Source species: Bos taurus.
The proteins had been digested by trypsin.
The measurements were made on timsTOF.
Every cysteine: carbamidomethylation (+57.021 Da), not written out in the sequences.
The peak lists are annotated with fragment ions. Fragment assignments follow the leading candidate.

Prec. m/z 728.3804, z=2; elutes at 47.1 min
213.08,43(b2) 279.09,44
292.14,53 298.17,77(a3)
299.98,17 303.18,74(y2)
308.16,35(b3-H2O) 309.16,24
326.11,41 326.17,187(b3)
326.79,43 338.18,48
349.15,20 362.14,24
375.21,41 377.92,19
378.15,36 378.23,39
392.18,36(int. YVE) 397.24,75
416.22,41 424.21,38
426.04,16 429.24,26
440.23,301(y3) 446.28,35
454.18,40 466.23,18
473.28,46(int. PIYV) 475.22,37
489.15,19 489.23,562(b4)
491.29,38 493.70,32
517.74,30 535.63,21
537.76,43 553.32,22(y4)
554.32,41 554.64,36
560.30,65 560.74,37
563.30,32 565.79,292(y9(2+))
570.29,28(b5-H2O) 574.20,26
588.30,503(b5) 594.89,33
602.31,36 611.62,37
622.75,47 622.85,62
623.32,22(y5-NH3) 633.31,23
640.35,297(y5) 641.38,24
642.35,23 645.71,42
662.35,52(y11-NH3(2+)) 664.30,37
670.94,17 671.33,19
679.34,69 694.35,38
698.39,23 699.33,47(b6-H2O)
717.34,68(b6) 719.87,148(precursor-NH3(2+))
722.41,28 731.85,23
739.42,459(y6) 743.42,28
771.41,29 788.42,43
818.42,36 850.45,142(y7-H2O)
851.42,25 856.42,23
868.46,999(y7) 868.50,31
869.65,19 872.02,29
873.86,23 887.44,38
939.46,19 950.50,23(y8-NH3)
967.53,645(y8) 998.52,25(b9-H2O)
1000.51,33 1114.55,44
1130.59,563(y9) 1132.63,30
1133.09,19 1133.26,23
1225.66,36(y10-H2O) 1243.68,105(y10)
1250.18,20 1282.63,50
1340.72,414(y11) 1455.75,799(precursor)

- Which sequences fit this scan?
  DPIYVEVSIHQR
Match confidence: 99%
Next best: none close

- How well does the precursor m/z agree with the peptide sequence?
  Calculated m/z 728.3832 implies an error of -3.8 ppm.

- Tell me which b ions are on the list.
  b2, b3, b4, b5 and b6.

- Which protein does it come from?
  Zona pellucida sperm-binding protein 4 (ZP4, Q9BH11), residues 344 to 355.

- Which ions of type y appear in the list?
  y2, y3, y4, y5, y6, y7, y8, y9, y10 and y11.